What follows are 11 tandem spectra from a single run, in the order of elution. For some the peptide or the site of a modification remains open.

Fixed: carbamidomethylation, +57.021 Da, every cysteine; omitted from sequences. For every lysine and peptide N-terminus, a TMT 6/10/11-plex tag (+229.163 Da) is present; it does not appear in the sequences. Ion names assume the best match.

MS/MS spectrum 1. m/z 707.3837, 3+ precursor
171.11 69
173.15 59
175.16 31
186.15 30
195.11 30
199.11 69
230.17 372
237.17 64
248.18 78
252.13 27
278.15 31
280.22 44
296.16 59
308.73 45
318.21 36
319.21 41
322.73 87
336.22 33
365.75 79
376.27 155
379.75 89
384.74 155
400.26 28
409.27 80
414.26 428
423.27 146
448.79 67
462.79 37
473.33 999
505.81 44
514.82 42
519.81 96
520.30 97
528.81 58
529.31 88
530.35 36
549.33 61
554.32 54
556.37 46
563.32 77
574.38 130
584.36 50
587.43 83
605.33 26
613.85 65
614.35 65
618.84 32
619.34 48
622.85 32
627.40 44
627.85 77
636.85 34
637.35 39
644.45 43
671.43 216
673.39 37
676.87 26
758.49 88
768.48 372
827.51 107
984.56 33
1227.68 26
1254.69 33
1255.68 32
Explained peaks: 376.27 = y1 +K, 473.33 = y2 +P, 237.17 = y2²⁺, 574.38 = y3 +T, 671.43 = y4 +P, 336.22 = y4²⁺, 768.48 = y5 +P, 384.74 = y5²⁺, 984.56 = y7 +SE, 587.43 = b1 +K, 644.45 = b2 +G, 322.73 = b2²⁺, 758.49 = b3 +N, 379.75 = b3²⁺, 556.37 = y3-H2O, 827.51 = b4-H3PO4, 414.26 = b4-H3PO4²⁺, 462.79 = b5-H3PO4²⁺, 519.81 = b6-H3PO4²⁺, 563.32 = b7-H3PO4²⁺, 1254.69 = b8-H3PO4, 627.85 = b8-H3PO4²⁺, 171.11 = int(PT-CO), 195.11 = int(PP), 199.11 = int(PT), 278.15 = int(PPT-H2O), 296.16 = int(PPT), 230.17 = tag ion
Putative IDs:
#1 KGNS[Phospho]PNSEPPTPK [firm, 99%]
Theoretical neutral mass: 2119.1283 Da
Protein's organism: Homo sapiens
Neutral mass: 2119.129 Da

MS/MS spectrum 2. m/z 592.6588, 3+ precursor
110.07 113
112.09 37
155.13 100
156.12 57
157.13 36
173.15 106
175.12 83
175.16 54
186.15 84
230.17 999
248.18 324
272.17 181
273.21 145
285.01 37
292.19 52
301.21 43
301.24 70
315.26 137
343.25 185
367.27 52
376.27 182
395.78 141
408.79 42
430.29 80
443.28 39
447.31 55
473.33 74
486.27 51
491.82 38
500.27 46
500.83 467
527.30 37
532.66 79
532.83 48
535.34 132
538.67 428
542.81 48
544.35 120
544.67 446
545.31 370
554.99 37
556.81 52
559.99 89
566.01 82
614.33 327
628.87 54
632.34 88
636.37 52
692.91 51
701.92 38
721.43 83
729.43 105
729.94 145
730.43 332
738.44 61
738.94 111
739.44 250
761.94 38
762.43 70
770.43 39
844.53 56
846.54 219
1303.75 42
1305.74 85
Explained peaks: 376.27 = y1 +K, 367.27 = y2²⁺ +K, 532.83 = y5²⁺ +PSM[Oxidation], 343.25 = b1 +L, 430.29 = b2 +S, 545.31 = b3 +D, 500.83 = y5-CH4SO²⁺, 527.30 = b3-H2O, 614.33 = b4-H3PO4, 315.26 = a1, 230.17 = tag ion
Putative IDs:
#1 LSDS[Phospho]PSM[Oxidation]KK [fair, 65%]
#2 LSDSPS[Phospho]M[Oxidation]KK [speculative, 30%]
These differ only in where the modification sits.
Protein's organism: Homo sapiens
Neutral mass: 1774.955 Da

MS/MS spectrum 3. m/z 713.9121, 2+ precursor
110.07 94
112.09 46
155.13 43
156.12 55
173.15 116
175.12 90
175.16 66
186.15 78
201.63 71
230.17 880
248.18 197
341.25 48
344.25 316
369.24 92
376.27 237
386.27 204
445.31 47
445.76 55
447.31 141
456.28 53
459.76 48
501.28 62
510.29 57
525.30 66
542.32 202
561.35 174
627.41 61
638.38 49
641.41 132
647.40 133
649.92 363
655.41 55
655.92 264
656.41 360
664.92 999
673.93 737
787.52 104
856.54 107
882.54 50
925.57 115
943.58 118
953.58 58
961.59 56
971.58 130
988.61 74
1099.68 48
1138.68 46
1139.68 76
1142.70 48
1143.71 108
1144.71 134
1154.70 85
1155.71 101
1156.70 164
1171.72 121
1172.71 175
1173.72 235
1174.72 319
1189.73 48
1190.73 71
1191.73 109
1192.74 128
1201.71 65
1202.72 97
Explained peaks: 376.27 = y1 +K, 447.31 = y2 +A, 561.35 = y3 +N, 787.52 = y5 +LL, 386.27 = b1 +R, 856.54 = y6-H3PO4, 943.58 = y7-H3PO4, 456.28 = b2-NH3, 542.32 = b3-H3PO4, 655.41 = b4-H3PO4, 882.54 = b6-H3PO4, 953.58 = b7-H3PO4, 445.31 = a2, 664.92 = p-H3PO4²⁺, 112.09 = immonium R-NH3, 230.17 = tag ion
Putative IDs:
#1 RSS[Phospho]LLNAK [good, 95%]
Theoretical neutral mass: 1425.8111 Da
Neutral mass: 1425.810 Da

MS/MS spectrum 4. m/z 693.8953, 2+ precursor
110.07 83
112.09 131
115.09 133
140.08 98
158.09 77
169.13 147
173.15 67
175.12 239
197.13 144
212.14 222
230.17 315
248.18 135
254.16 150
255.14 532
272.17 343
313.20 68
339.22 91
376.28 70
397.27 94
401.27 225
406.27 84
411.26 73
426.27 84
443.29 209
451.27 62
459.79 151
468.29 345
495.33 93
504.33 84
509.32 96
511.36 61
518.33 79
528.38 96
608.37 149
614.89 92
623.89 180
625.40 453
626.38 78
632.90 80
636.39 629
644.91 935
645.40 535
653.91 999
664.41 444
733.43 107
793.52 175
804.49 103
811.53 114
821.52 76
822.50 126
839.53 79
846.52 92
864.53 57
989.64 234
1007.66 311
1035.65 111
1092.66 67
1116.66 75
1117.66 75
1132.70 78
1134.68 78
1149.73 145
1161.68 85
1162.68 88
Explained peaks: 175.12 = y1 +R, 272.17 = y2 +P, 468.29 = y4 +PV, 664.41 = y6 +PV, 443.29 = b2 +GR, 158.09 = y1-NH3, 254.16 = y2-H2O, 255.14 = y2-NH3, 451.27 = y4-NH3, 733.43 = y7-H3PO4, 846.52 = y8-H3PO4, 426.27 = b2-NH3, 625.40 = b4-H3PO4, 821.52 = b6-H3PO4, 411.26 = b6-H3PO4²⁺, 459.79 = b7-H3PO4²⁺, 509.32 = b8-H3PO4²⁺, 528.38 = a3, 644.91 = p-H3PO4²⁺, 112.09 = immonium R-NH3, 230.17 = tag ion
Putative IDs:
#1 GRLS[Phospho]PVPVPR [firm, 99%]
Theoretical neutral mass: 1385.7747 Da
Protein's organism: Homo sapiens
Neutral mass: 1385.776 Da

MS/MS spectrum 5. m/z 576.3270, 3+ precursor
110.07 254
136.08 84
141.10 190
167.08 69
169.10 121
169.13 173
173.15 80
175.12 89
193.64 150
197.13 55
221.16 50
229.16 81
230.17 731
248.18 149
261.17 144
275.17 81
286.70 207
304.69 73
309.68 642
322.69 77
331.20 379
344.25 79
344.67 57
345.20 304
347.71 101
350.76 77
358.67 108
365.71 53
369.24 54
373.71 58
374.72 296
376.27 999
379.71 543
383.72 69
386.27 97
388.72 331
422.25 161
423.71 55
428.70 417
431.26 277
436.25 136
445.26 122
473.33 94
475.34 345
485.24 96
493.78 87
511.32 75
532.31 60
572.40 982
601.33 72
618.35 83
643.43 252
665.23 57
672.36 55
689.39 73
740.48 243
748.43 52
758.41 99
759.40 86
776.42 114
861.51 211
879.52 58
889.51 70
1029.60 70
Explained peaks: 376.27 = y1 +K, 475.34 = y2 +V, 572.40 = y3 +P, 286.70 = y3²⁺, 643.43 = y4 +A, 740.48 = y5 +P, 386.27 = b1 +R, 193.64 = b1²⁺, 275.17 = b2²⁺ +Y, 358.67 = b3²⁺ +S[Phospho], 532.31 = b2-NH3, 618.35 = b3-H3PO4, 309.68 = b3-H3PO4²⁺, 689.39 = b4-H3PO4, 345.20 = b4-H3PO4²⁺, 776.42 = b5-H3PO4, 388.72 = b5-H3PO4²⁺, 428.70 = b5-H2O²⁺, 889.51 = b6-H3PO4, 445.26 = b6-H3PO4²⁺, 485.24 = b6-H2O²⁺, 493.78 = b7-H3PO4²⁺, 141.10 = int(PA-CO), 169.10 = int(PA), 169.13 = int(PV-CO), 197.13 = int(PV), 136.08 = immonium Y, 230.17 = tag ion
Putative IDs:
#1 RYS[Phospho]ASLPAPVK [firm, 99%]
Theoretical neutral mass: 1725.9585 Da
Protein's organism: Homo sapiens
Neutral mass: 1725.959 Da

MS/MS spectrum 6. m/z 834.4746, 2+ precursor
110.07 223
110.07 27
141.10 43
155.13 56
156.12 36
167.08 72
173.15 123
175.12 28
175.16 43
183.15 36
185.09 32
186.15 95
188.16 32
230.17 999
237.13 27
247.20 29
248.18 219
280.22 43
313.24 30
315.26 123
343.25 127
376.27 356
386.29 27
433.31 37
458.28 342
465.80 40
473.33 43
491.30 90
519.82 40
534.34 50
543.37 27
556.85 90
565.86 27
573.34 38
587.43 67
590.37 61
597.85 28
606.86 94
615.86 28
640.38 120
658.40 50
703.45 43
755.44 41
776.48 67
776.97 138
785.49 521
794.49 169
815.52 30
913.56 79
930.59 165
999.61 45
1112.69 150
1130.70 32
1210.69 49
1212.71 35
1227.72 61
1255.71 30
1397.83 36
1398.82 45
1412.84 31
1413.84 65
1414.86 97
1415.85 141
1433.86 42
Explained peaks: 376.27 = y1 +K, 930.59 = y6, 465.80 = y6²⁺, 343.25 = b1 +I, 458.28 = b2 +D, 913.56 = y6-NH3, 999.61 = y7-H3PO4, 1112.69 = y8-H3PO4, 556.85 = y8-H3PO4²⁺, 1227.72 = y9-H3PO4, 640.38 = b4-H3PO4, 597.85 = b9-H3PO4²⁺, 315.26 = a1, 543.37 = a3, 785.49 = p-H3PO4²⁺, 230.17 = tag ion
Putative IDs:
#1 IDIS[Phospho]PSTLRK [firm, 99%]
Theoretical neutral mass: 1666.9425 Da
Protein's organism: Homo sapiens
Neutral mass: 1666.935 Da

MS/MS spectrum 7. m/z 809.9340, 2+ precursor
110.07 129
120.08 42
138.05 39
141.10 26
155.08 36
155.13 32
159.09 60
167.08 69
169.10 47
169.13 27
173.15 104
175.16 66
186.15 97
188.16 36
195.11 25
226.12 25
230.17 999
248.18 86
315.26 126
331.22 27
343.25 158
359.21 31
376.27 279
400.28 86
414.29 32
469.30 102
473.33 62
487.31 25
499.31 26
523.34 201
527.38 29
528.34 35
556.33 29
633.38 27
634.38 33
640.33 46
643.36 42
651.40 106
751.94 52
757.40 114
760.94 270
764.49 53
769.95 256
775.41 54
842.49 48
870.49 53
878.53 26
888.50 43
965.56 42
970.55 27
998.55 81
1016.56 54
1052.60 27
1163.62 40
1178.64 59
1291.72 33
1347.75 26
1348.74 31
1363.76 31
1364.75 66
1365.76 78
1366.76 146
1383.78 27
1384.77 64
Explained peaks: 376.27 = y1 +K, 523.34 = y2 +F, 651.40 = y3 +Q, 764.49 = y4 +L, 878.53 = y5 +N, 965.56 = y6 +S, 1052.60 = y7 +S, 343.25 = b1 +L, 400.28 = b2 +G, 634.38 = y3-NH3, 1178.64 = y9-H3PO4, 469.30 = b3-H3PO4, 556.33 = b4-H3PO4, 643.36 = b5-H3PO4, 757.40 = b6-H3PO4, 870.49 = b7-H3PO4, 998.55 = b8-H3PO4, 315.26 = a1, 760.94 = p-H3PO4²⁺, 120.08 = immonium F, 230.17 = tag ion
Putative IDs:
#1 LGS[Phospho]SSNLQFK [tentative, 50%]
#2 LGSS[Phospho]SNLQFK [tentative, 45%]
These differ only in where the modification sits.
Protein's organism: Homo sapiens
Neutral mass: 1617.853 Da

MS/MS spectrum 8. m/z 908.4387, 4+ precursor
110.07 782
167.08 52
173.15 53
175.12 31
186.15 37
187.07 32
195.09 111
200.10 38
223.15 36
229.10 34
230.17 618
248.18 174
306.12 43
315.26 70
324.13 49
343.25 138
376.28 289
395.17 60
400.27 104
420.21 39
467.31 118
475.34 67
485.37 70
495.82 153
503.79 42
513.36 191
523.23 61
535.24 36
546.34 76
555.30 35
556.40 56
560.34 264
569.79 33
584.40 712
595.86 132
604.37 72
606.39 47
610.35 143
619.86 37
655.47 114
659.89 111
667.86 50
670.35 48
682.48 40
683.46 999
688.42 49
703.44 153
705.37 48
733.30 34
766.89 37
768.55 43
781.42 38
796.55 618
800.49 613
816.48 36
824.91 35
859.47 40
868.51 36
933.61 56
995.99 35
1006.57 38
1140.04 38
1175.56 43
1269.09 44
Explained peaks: 376.28 = y1 +K, 475.34 = y2 +V, 606.39 = y3 +M, 703.44 = y4 +P, 800.49 = y5 +P, 343.25 = b1 +L, 400.27 = b2 +G, 513.36 = b3 +L, 584.40 = b4 +A, 683.46 = b5 +V, 796.55 = b6 +I, 933.61 = b7 +H, 467.31 = b7²⁺, 495.82 = b8²⁺ +G, 560.34 = b9²⁺ +E, 595.86 = b10²⁺ +A, 659.89 = b11²⁺ +Q, 1006.57 = y7-H3PO4, 503.79 = y7-H3PO4²⁺, 610.35 = y9-H3PO4²⁺, 667.86 = y10-H3PO4²⁺, 781.42 = b13-H2O²⁺, 315.26 = a1, 485.37 = a3, 556.40 = a4, 655.47 = a5, 768.55 = a6, 187.07 = int(GE), 195.09 = int(HG), 200.10 = int(AQ), 229.10 = int(PM), 306.12 = int(HGE-H2O), 324.13 = int(HGE), 395.17 = int(HGEA), 110.07 = immonium H, 230.17 = tag ion
Putative IDs:
#1 LGLAVIHGEAQCTELDM[Oxidation]DDGRHS[Phospho]PPMVK [good, 90%]
Theoretical neutral mass: 3629.7447 Da
Protein's organism: Homo sapiens
Neutral mass: 3629.726 Da

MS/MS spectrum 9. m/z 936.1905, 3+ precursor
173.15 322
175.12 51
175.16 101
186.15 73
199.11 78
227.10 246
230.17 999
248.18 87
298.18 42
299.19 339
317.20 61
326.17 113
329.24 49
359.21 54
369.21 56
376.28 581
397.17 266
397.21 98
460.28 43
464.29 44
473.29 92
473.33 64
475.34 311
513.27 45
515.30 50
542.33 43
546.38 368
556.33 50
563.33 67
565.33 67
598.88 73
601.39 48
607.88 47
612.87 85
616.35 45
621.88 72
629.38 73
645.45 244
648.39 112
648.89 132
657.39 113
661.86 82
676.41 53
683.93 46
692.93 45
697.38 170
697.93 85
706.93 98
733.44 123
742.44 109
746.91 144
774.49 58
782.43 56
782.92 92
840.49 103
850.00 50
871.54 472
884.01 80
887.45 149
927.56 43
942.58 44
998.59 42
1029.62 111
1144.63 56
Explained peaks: 376.28 = y1 +K, 475.34 = y2 +V, 546.38 = y3 +A, 645.45 = y4 +V, 774.49 = y5 +E, 871.54 = y6 +P, 942.58 = y7 +A, 1029.62 = y8 +S, 1144.63 = y9 +D, 397.17 = b1 +S[Phospho], 513.27 = b5²⁺, 661.86 = b8²⁺ +PSL, 697.38 = b9²⁺ +A, 746.91 = b10²⁺ +V, 782.43 = b11²⁺ +A, 927.56 = b5-H3PO4, 464.29 = b5-H3PO4²⁺, 556.33 = b7-H3PO4²⁺, 612.87 = b8-H3PO4²⁺, 648.39 = b9-H3PO4²⁺, 697.93 = b10-H3PO4²⁺, 733.44 = b11-H3PO4²⁺, 840.49 = b13-H3PO4²⁺, 884.01 = b14-H3PO4²⁺, 199.11 = int(PE-CO), 227.10 = int(PE), 298.18 = int(PSL), 326.17 = int(PEV), 369.21 = int(PSLA), 397.21 = int(APEV), 629.38 = int(PSSK), 230.17 = tag ion, 648.89 = b9-H3PO4²⁺ iso1
Putative IDs:
#1 S[Phospho]PSSKPSLAVAVDSAPEVAVK [good, 95%]
Theoretical neutral mass: 2805.5498 Da
Protein's organism: Homo sapiens
Neutral mass: 2805.550 Da

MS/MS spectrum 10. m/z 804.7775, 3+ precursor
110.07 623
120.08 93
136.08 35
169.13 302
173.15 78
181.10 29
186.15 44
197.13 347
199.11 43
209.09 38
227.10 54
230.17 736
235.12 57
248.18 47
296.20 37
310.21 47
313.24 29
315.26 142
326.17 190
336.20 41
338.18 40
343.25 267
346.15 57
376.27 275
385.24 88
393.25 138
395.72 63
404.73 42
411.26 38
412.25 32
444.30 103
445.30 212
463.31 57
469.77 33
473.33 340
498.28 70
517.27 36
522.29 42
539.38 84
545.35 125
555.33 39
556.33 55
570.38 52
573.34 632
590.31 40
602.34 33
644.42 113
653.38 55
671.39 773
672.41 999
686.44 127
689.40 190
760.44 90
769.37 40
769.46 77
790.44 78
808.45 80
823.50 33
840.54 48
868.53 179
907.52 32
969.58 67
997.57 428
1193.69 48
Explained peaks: 376.27 = y1 +K, 769.37 = y4 +PES[Phospho], 343.25 = b1 +L, 444.30 = b2 +T, 573.34 = b3 +E, 672.41 = b4 +V, 769.46 = b5 +P, 868.53 = b6 +V, 997.57 = b7 +E, 1193.69 = b9 +PV, 445.30 = y2-H3PO4, 671.39 = y4-H3PO4, 336.20 = y4-H3PO4²⁺, 808.45 = y5-H3PO4, 404.73 = y5-H3PO4²⁺, 907.52 = y6-H3PO4, 555.33 = b3-H2O, 315.26 = a1, 545.35 = a3, 644.42 = a4, 840.54 = a6, 969.58 = a7, 169.13 = int(VP-CO), 197.13 = int(VP), 199.11 = int(EP-CO), 209.09 = int(EP-H2O), 227.10 = int(EP), 235.12 = int(HP), 296.20 = int(VPV), 310.21 = int(PVL), 326.17 = int(EVP), 338.18 = int(TVH), 411.26 = int(PVLT), 522.29 = int(PVEPV), 110.07 = immonium H, 230.17 = tag ion
Putative IDs:
#1 LTEVPVEPVLTVHPES[Phospho]K [firm, 99%]
Theoretical neutral mass: 2411.3119 Da
Protein's organism: Homo sapiens
Neutral mass: 2411.311 Da

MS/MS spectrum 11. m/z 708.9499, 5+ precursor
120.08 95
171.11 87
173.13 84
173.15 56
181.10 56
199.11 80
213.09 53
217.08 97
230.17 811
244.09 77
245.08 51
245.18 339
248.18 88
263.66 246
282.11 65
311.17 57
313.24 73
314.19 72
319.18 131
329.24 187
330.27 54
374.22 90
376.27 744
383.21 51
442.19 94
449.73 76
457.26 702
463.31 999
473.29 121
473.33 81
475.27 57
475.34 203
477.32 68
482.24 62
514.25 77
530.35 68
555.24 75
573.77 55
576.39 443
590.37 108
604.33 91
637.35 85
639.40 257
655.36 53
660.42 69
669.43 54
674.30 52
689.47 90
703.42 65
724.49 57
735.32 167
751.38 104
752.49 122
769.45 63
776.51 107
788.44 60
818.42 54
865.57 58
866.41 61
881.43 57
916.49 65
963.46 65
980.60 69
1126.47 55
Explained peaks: 376.27 = y1 +K, 463.31 = y2 +S, 576.39 = y3 +L, 689.47 = y4 +L, 776.51 = y5 +S, 655.36 = y10²⁺, 374.22 = b2 +SG, 555.24 = b3 +T[Phospho], 457.26 = b3-H3PO4, 735.32 = b5-H2O, 881.43 = b12-H3PO4²⁺, 442.19 = int(PTQD), 604.33 = int(MDK), 230.17 = tag ion
Putative IDs:
#1 SGT[Phospho]PTQDEMMDKPTSSSVDTMSLLSK [good, 85%]
#2 none of these [speculative, 15%]
Theoretical neutral mass: 3539.7055 Da
Protein's organism: Homo sapiens
Neutral mass: 3539.713 Da

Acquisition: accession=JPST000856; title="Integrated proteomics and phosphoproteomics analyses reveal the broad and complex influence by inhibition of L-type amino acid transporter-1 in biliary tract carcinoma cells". Organism of origin: Homo sapiens. Experimental condition: strain: HuCCT1; material: biliary tract cancer cells; extract: IMAC phosphopeptide enrichment. Enzyme used for proteolysis: trypsin. The instrument in this experiment was Q Exactive.